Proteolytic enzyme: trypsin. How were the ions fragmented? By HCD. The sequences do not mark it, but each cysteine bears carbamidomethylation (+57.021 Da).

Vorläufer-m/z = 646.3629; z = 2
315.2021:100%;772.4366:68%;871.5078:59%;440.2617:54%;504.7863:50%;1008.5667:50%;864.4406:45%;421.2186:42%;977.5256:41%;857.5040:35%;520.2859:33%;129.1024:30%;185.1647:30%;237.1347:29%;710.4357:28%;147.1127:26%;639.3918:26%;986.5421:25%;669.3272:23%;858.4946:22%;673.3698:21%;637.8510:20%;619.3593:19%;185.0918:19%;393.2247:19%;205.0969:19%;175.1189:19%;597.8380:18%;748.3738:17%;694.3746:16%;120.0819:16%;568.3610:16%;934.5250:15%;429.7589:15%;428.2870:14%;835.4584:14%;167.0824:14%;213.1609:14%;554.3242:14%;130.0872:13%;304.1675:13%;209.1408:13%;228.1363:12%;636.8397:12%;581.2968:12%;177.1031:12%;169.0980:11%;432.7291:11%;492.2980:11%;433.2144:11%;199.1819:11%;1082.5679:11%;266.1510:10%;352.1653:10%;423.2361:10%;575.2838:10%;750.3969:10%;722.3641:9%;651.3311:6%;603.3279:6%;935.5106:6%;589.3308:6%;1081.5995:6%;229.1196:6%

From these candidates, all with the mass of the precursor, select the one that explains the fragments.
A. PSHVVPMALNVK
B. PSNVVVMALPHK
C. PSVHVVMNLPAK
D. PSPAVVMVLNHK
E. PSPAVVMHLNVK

PSVHVVMNLPAK, option C. Matched fragment ions of the b and y series: 9 for A, 5 for B, 18 for C, 5 for D and 4 for E.

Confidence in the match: confident
What each peak is: y1 147.1127, y3 315.2021, y4 428.2870, y6 673.3698, y7 772.4366, y8 871.5078, y9 1008.5667, y9²⁺ 504.7863, y10²⁺ 554.3242, y11²⁺ 597.8380, b2 185.0918, b4 421.2186, b5 520.2859, b6 619.3593, b7 750.3969, b8 864.4406, b8²⁺ 432.7291, b9 977.5256, y1-H2O 129.1024, y1-NH3 130.0872, b2-H2O 167.0824, b3-H2O 266.1510, a4 393.2247, precursor-NH3²⁺ 637.8510, int. PA 169.0980, int. VH-CO 209.1408, int. NL 228.1363, int. VH 237.1347, int. SVHV 423.2361